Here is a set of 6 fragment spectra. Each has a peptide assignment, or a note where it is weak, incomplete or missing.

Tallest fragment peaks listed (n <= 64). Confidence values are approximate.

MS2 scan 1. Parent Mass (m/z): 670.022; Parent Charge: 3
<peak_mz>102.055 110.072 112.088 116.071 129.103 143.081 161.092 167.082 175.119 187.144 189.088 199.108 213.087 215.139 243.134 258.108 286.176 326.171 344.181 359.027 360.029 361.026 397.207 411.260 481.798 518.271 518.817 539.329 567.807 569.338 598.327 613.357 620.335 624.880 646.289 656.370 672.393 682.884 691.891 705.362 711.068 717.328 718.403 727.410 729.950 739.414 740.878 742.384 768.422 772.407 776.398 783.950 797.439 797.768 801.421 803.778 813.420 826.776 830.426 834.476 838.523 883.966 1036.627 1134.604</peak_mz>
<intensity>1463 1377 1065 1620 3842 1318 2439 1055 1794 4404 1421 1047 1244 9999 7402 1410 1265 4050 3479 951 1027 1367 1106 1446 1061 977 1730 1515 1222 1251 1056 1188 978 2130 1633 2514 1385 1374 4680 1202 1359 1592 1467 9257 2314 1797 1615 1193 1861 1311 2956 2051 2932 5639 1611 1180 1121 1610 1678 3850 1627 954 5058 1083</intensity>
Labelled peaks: a2 (215.14) | y14-H3PO4++ (727.41) | b2 (243.13) | y9-H3PO4 (1036.63) | y13-H3PO4++ (691.89) | b3-H2O (326.17) | y16-H3PO4++ (834.48) | y1-H2O (129.10) | b3 (344.18) | y14++ (776.40) | y12-H3PO4++ (656.37) | ST-CO internal (161.09) | b15++ (783.95) | y9-H3PO4++ (518.82) | y7-H3PO4 (838.52) | y13++ (740.88) | immonium E (102.06) | ST internal (189.09) | AA internal (143.08) | TIA internal (286.18) | y10-H3PO4++ (569.34) | y9++ (567.81) | y12++ (705.36) | TPTP internal (397.21) | y9 (1134.60) | immonium R-NH3 (112.09) | TP internal (199.11)
Top hit: IETIAASSTPTPIRKQS[Phospho]K - likely; else IETIAASSTPT[Phospho]PIRKQSK - long shot
The doubt is over which residue is modified.

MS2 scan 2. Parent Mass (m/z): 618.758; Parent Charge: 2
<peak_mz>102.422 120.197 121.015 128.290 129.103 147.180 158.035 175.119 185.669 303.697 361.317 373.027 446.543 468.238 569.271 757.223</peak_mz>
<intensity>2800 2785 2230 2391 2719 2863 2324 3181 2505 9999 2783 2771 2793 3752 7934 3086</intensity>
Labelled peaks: no assignments
Top hit: no confident match

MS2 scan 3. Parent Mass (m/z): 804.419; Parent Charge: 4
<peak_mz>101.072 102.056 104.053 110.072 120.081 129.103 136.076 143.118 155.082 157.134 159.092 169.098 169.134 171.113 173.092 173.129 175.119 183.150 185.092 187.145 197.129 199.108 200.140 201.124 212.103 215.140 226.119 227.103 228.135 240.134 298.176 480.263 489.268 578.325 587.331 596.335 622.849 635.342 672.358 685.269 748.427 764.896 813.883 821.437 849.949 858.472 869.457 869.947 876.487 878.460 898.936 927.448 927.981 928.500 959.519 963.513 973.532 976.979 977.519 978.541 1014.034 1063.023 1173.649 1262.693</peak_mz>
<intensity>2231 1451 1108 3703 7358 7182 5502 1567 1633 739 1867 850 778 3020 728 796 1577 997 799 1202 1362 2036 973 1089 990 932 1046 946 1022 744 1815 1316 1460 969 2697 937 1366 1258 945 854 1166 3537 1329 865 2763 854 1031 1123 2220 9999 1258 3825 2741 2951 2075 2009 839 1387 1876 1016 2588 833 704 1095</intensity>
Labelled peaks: y18-H3PO4++ (878.46) | y18++ (927.45) | y15-H3PO4++ (764.90) | a2 (171.11) | y17-H3PO4++ (849.95) | y19-H3PO4++ (927.98) | y21-H3PO4++ (1014.03) | immonium Q (101.07) | b8 (876.49) | b9-H2O (959.52) | b2 (199.11) | y20-H3PO4++ (963.51) | b9 (977.52) | TA-H2O internal (155.08) | y1 (175.12) | immonium E (102.06) | y19++ (976.98) | TL-H2O internal (197.13) | y15++ (813.88) | b6 (635.34) | y17++ (898.94) | TL-CO internal (187.15) | b7 (748.43) | b12 (1262.69) | AVG internal (228.14) | AK internal (200.14) | PE internal (227.10) | y13-H3PO4++ (672.36) | TL internal (215.14) | y16-H3PO4++ (821.44) | b8-H2O (858.47) | y21++ (1063.02) | TA internal (173.09) | b11-H2O (1173.65)
Top hit: TPPPELLQTLTAVGGIGQLT[Phospho]AAKEESGGRSR - toss-up; else TPPPELLQTLTAVGGIGQLTAAKEES[Phospho]GGRSR - long shot; else TPPPELLQTLTAVGGIGQLTAAKEESGGRS[Phospho]R - long shot
The doubt is over which residue is modified.

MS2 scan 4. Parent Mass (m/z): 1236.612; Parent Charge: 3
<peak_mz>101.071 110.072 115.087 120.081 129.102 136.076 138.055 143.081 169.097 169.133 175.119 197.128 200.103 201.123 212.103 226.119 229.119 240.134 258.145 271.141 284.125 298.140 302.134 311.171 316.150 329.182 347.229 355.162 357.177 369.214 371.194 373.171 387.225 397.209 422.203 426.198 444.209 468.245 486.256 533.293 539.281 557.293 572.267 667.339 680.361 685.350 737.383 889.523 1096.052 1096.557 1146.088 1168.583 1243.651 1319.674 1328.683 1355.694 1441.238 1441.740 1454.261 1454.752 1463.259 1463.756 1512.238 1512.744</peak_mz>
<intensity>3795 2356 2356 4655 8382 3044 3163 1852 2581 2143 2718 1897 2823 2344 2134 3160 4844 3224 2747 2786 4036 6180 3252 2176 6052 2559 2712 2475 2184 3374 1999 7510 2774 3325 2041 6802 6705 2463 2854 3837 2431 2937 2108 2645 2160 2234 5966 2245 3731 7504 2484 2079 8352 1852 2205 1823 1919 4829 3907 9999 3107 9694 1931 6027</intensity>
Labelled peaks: no assignments
Top hit: no peptide assigned

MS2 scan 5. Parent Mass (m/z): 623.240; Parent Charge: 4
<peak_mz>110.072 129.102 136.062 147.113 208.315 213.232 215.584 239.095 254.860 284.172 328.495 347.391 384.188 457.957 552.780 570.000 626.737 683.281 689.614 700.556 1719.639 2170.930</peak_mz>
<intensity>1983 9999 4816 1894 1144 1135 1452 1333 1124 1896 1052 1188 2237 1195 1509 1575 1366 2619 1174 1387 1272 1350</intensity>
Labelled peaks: no assignments
Top hit: none found

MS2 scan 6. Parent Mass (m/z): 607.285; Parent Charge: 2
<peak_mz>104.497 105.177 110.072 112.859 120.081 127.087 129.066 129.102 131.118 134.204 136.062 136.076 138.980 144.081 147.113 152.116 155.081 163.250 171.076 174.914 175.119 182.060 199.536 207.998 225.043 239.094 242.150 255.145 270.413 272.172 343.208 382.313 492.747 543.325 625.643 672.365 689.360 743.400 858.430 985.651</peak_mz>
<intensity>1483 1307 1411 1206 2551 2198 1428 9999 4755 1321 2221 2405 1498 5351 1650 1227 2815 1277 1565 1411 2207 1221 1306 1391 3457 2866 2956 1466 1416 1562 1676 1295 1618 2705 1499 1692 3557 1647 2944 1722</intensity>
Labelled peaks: no assignments
Top hit: unidentified

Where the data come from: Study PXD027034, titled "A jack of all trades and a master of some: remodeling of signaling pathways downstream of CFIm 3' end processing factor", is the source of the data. This sample is of Homo sapiens origin. Run on Q Exactive HF.